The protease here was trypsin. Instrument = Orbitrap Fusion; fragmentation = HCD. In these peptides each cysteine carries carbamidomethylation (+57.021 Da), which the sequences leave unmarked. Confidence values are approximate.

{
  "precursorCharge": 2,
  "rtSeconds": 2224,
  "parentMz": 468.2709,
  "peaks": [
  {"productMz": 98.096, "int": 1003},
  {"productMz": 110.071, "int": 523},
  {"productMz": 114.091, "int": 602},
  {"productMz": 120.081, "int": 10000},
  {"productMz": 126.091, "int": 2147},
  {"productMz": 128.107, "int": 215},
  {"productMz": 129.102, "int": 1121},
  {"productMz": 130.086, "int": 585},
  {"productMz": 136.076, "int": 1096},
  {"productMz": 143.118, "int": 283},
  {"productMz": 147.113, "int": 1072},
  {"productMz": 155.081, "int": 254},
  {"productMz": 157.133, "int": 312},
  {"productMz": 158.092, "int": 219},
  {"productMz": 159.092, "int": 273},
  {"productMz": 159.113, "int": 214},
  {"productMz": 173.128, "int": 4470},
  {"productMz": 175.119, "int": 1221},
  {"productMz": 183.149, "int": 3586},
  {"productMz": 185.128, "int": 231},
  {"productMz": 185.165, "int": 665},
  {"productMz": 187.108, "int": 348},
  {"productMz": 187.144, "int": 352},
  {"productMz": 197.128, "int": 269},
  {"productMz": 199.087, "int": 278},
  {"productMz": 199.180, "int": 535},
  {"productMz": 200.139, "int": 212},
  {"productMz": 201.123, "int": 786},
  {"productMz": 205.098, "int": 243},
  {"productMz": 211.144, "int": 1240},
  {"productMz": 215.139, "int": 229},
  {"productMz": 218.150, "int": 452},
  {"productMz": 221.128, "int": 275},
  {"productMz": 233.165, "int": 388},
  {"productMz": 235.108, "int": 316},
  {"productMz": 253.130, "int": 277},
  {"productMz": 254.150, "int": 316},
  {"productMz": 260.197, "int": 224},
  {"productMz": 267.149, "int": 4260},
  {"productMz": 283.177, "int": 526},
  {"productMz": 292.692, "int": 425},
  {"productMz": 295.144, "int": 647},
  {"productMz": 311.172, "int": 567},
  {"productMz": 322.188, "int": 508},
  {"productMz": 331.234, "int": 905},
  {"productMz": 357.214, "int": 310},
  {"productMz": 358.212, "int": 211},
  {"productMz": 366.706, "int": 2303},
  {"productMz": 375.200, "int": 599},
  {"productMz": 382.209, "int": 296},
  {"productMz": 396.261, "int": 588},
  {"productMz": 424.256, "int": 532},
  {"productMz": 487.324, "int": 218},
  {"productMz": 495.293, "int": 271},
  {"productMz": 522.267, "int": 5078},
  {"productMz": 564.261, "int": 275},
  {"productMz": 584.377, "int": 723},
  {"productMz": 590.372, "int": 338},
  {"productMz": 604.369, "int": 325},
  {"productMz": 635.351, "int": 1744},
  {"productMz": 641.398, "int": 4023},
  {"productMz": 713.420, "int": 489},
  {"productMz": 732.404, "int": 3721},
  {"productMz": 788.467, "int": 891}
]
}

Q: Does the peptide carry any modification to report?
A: No, there is none to report.

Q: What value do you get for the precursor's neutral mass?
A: 934.527 Da [(m/z − 1.00728) × 2].

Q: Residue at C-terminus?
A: Lysine (K).

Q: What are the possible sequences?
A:
  FFGPGVIAK (secure, 99%)

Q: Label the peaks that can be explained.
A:
m/z 147.113: y1 +K
m/z 218.150: y2 +A
m/z 331.234: y3 +I
m/z 487.324: y5 +GV
m/z 584.377: y6 +P
m/z 292.692: y6++
m/z 641.398: y7 +G
m/z 788.467: y8 +F
m/z 295.144: b2 +FF
m/z 129.102: y1-H2O
m/z 130.086: y1-NH3
m/z 200.139: y2-H2O
m/z 201.123: y2-NH3
m/z 267.149: a2
m/z 254.150: internal-PGV
m/z 311.172: internal-GPGV
m/z 120.081: Imm-F

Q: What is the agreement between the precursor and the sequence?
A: Calculation gives m/z 468.2711, hence an error of -0.4 ppm.

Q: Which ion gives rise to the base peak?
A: m/z 120.081 is identified as Imm-F, representing the immonium ion of phenylalanine.

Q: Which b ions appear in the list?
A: b2.